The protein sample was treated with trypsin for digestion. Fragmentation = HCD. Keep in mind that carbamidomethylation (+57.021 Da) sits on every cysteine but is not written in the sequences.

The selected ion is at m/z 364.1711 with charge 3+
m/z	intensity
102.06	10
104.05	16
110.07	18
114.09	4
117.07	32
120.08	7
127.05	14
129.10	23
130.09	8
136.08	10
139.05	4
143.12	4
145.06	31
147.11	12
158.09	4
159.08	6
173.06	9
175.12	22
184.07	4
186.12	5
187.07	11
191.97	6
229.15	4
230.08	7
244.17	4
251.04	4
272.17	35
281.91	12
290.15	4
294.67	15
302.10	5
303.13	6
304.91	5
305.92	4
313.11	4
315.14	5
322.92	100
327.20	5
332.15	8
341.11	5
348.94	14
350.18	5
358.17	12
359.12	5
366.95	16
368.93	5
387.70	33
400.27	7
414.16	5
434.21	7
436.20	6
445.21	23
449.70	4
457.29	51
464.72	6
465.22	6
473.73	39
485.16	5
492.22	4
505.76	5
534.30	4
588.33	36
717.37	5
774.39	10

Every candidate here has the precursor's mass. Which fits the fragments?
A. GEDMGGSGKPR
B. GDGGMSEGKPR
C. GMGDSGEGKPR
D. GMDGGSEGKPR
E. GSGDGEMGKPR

Choice E (GSGDGEMGKPR).

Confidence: confident
Peak identities:
y4	457.29
y9^2	473.73
y5	588.33
y2	272.17
y7^2	387.70
a2	117.07
b2	145.06
y8^2	445.21
y1	175.12
M immonium	104.05
y5^2	294.67
b2-H2O	127.05
precursor-H2O^3	358.17
int(GE)	187.07
y7	774.39
E immonium	102.06
int(GD)	173.06
int(GDG)	230.08
y3	400.27
y9-H2O^2 iso1	465.22
y9-H2O^2	464.72
int(GE-CO)	159.08
y6	717.37
int(GDGE)	359.12
y6-H2O^2	350.18
int(GK)	186.12
b6-H2O	485.16
int(DGE)	302.10
b3-H2O	184.07
y4^2	229.15
y1-NH3	158.09